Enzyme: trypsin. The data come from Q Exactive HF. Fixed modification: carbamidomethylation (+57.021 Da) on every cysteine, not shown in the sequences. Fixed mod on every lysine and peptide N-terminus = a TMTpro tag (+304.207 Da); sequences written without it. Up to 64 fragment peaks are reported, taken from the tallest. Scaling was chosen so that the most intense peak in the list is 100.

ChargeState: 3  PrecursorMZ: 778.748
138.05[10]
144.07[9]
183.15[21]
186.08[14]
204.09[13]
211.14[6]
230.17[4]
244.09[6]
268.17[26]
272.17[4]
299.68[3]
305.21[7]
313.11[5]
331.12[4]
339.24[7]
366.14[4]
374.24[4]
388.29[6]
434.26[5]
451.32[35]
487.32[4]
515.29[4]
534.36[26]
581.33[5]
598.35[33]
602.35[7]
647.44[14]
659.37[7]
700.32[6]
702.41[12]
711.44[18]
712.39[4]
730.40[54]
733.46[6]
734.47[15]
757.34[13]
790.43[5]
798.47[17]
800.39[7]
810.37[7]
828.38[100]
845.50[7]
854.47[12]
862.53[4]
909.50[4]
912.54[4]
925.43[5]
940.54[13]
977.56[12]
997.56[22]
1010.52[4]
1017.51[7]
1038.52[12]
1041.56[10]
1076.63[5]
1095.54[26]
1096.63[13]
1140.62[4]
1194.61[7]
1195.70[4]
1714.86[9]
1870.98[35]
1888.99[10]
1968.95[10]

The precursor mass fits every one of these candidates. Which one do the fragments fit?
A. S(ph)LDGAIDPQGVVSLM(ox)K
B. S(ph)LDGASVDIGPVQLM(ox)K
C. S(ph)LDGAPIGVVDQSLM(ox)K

Choice C (S(ph)LDGAPIGVVDQSLM(ox)K).

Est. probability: 0.99
Explained peaks: 451.32 -> y1+ +K, 598.35 -> y2+ +M(ox), 299.68 -> y2++, 711.44 -> y3+ +L, 798.47 -> y4+ +S, 1041.56 -> y6+ +DQ, 1140.62 -> y7+ +V, 700.32 -> b3+ +S(ph)LD, 757.34 -> b4+ +G, 828.38 -> b5+ +A, 925.43 -> b6+ +P, 1038.52 -> b7+ +I, 1095.54 -> b8+ +G, 1194.61 -> b9+ +V, 534.36 -> y2-CH4SO+, 581.33 -> y2-NH3+, 647.44 -> y3-CH4SO+, 734.47 -> y4-CH4SO+, 862.53 -> y5-CH4SO+, 909.50 -> y5-NH3+, 977.56 -> y6-CH4SO+, 1076.63 -> y7-CH4SO+, 487.32 -> b2-H3PO4+, 602.35 -> b3-H3PO4+, 659.37 -> b4-H3PO4+, 730.40 -> b5-H3PO4+, 810.37 -> b5-H2O+, 940.54 -> b7-H3PO4+, 997.56 -> b8-H3PO4+, 1096.63 -> b9-H3PO4+, 1195.70 -> b10-H3PO4+, 800.39 -> a5+, 1010.52 -> a7+, 183.15 -> int PI-CO, 211.14 -> int PI, 244.09 -> int DQ, 268.17 -> int PIG, 313.11 -> int DQS-H2O, 331.12 -> int DQS, 305.21 -> intact tag